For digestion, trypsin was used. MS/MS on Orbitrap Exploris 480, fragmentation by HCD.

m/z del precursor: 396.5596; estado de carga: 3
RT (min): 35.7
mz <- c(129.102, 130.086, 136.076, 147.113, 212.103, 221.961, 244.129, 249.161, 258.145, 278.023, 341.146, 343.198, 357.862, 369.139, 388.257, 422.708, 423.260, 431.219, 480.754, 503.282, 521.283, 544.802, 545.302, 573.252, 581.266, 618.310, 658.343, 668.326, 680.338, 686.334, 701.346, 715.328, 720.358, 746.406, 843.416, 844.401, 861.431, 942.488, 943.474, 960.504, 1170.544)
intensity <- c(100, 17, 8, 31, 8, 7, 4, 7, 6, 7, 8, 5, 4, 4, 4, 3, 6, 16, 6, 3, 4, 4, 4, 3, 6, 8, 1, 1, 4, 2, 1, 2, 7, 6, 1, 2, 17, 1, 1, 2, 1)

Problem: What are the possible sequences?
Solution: VKVN(deam)KDDIQK
P(correct): 99%

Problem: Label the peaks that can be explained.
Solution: [(129.102, "y1-H2O"), (130.086, "y1-NH3"), (147.113, "y1"), (244.129, "internal-N(deam)K"), (258.145, "y2-NH3"), (343.198, "b6^2"), (388.257, "y3"), (422.708, "y7-NH3^2"), (431.219, "y7^2"), (480.754, "y8^2"), (503.282, "y4"), (521.283, "b9^2"), (544.802, "y9^2"), (545.302, "y9^2 13C"), (618.310, "y5"), (746.406, "y6"), (843.416, "y7-H2O"), (844.401, "y7-NH3"), (861.431, "y7"), (942.488, "y8-H2O"), (943.474, "y8-NH3"), (960.504, "y8")]

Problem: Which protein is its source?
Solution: Myosin-9 (MYH9, P35579), residues 65 to 74.

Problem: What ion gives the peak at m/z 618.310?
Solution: The ion y5 gives the peak at m/z 618.310; it corresponds to the last 5 residues (DDIQK), charge 1+.

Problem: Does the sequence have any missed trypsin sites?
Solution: Yes, 2; the enzyme did not cut after K2 and K5.

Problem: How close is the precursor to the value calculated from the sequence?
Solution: The mass error is +1.0 ppm, as the calculated m/z is 396.5592.